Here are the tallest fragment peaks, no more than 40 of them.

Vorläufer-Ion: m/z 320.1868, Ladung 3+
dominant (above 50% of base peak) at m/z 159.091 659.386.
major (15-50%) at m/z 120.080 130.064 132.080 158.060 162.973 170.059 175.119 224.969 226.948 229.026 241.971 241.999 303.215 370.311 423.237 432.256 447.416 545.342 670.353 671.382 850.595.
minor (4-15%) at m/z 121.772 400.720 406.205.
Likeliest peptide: IWNLEKR
Probability: 99%
Formula: C44H71N13O11
Calculated mass: 957.5396 Da
Precursor error: -1.1 ppm
Measured neutral mass: 957.539 Da
Fragment assignments:
y1 +R: 175.119
y2 +K: 303.215
y3 +E: 432.256
y4 +L: 545.342
y5 +N: 659.386
y6^2 +W: 423.237
imm. W: 159.091

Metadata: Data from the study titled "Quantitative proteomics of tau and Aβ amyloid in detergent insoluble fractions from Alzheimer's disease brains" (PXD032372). Sample source (organism): Homo sapiens. Experimental condition: material: frontal cortex; clinical group: Alzheimer's disease. Digestion of the proteins employed trypsin. Peptides were fragmented with HCD and the spectra were recorded on Orbitrap Eclipse.